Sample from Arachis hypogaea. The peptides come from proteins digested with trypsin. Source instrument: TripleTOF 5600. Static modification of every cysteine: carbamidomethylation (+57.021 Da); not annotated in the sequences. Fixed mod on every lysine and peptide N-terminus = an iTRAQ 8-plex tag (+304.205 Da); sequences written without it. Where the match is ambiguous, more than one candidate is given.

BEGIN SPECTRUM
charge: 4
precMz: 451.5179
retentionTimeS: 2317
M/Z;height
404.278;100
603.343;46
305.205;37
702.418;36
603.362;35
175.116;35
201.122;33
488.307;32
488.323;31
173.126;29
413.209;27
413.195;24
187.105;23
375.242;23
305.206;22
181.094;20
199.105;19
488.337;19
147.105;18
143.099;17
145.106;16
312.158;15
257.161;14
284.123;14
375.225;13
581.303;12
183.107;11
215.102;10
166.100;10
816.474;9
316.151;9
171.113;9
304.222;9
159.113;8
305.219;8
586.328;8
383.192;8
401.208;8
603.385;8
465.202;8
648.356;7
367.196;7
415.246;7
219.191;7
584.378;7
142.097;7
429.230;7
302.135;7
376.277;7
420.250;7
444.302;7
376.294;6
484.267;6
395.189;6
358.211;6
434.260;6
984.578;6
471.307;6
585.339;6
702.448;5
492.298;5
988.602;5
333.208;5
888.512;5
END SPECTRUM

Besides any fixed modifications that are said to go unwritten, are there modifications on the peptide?
No modification to report.

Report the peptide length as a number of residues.
It has 14 residues.

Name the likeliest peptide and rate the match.
VPTVDVSVVDLTVR
Confidence: 0.99
Runners-up: none

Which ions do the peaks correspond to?
175.116,y1
375.242,y3
488.323,y4
603.343,y5
702.418,y6
888.512,y8
404.278,b1
816.474,b5
257.161,y2-NH3
358.211,y3-NH3
585.339,y5-H2O
586.328,y5-NH3
584.378,b3-H2O
984.578,b7-H2O
284.123,internal-DVS-H2O
302.135,internal-DVS
316.151,internal-TVD
429.230,internal-VDLT

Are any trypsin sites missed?
Missed cleavages: none.

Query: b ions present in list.
b1 and b5.